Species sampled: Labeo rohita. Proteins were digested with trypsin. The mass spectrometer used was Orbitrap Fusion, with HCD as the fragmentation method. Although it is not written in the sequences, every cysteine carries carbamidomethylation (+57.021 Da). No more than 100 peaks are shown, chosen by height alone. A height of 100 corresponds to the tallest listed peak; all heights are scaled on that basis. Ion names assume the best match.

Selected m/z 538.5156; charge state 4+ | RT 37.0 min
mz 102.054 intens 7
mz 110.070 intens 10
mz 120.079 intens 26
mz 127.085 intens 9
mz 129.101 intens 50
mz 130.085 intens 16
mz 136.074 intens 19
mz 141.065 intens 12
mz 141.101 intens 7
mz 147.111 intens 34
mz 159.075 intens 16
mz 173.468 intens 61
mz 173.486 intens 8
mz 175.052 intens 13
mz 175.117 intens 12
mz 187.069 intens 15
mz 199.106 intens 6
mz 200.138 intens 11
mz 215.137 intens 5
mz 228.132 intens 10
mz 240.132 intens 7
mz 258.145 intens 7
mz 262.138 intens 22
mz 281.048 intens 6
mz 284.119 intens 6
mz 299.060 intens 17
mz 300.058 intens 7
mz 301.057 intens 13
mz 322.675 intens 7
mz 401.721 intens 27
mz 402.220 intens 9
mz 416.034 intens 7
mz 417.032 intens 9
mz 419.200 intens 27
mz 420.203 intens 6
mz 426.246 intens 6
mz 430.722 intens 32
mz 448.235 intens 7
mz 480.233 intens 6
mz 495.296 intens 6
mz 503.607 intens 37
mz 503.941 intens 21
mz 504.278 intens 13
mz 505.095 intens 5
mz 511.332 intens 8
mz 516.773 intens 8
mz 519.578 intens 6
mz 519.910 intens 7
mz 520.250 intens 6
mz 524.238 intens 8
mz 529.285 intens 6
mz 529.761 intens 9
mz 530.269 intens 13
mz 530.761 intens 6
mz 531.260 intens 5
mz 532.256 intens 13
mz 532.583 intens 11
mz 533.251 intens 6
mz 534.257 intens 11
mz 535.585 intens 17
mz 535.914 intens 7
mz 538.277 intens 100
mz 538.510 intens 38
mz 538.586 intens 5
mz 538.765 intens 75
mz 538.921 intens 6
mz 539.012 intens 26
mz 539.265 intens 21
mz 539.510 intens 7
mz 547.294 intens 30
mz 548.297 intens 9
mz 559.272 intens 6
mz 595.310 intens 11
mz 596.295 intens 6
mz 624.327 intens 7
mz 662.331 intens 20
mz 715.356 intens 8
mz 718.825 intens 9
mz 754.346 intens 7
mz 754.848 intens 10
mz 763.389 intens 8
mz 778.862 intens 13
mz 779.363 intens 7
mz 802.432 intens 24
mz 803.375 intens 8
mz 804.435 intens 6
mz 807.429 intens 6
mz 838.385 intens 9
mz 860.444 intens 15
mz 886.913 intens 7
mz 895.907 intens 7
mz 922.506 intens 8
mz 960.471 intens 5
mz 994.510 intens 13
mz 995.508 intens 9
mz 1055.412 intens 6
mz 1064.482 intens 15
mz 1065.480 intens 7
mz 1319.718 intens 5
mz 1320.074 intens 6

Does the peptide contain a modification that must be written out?
Negative.

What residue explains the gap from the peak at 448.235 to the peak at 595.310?
The observed gap, 147.075, agrees with the residue mass of phenylalanine (F), 147.068.

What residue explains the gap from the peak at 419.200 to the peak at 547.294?
Spacing 128.094 -> lysine (K), residue mass 128.095.

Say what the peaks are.
y1 +K 147.11, y2 +D 262.14, y4 +SV 448.24, y5 +F 595.31, y8 +GGE 838.39, y10 +PE 1064.48, y13^2 +DEK 718.83, y14^2 +A 754.35, y15^3 +P 535.59, b3 +RFD 419.20, b4 +K 547.29, b5^2 +P 322.68, b8^2 +ADE 480.23, b14^2 778.86, b14^3 519.58, b16^2 +FS 895.91, y1-H2O 129.10, y1-NH3 130.09, b4-H2O 529.29, b4-NH3 530.27, b16-H2O^2 886.91, p-NH3^4 534.26, p^4 538.51, int(PAD) 284.12, imm E 102.05, imm F 120.08, b3 M+1 420.20, b14^3 M+1 519.91, p^4 M+1 538.77, p^4 M+2 539.01, p^4 M+3 539.27, b4 M+1 548.30, y14^2 M+1 754.85, b14^2 M+1 779.36, y10 M+1 1065.48

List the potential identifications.
RFDKPADEKPEGGEFSVDK
Confidence: 99%

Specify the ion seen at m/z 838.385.
The ion y8 accounts for m/z 838.385: the last 8 residues (GGEFSVDK), charge 1+.